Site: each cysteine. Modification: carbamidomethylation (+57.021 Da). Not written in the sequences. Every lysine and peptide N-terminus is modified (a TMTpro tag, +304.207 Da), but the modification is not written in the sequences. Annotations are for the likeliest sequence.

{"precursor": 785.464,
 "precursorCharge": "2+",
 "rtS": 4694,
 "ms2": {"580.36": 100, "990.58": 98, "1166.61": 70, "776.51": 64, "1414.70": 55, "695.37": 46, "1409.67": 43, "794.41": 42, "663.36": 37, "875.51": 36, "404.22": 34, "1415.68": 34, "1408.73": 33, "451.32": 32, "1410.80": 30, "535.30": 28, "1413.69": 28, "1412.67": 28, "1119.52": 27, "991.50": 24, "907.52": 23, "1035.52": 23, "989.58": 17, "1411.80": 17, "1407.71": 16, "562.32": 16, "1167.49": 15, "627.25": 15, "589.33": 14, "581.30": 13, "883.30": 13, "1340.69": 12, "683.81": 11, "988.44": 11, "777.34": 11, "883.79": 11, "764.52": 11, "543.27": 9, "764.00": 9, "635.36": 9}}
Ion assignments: 451.32 (y1), 580.36 (y2), 695.37 (y3), 794.41 (y4), 907.52 (y5), 1035.52 (y6), 1166.61 (y7), 404.22 (b1), 535.30 (b2), 663.36 (b3), 875.51 (b5), 990.58 (b6), 1119.52 (b7), 562.32 (y2-H2O), 635.36 (a3), 581.30 (y2+i), 991.50 (b6+i), 1167.49 (y7+i)
Likeliest peptide: VMQIVDEK, 99%
Modifications: only the fixed ones
Formula: C57[13C]14H122N12[15N]4O20S
Theoretical neutral mass: 1568.9093 Da
Share of listed intensity explained: 58%
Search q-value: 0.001
Source protein: Acid ceramidase (ASAH1, F6S5E6)
Position in protein: 109-116
Protein's organism: Macaca mulatta
Residues whose order the peaks leave open: none

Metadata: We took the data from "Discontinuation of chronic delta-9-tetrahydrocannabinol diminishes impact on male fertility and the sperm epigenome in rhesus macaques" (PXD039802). This sample is of Macaca mulatta origin. Proteins were proteolysed with trypsin. Recorded on Orbitrap Fusion. Fragment m/z values are accurate only to about 0.5.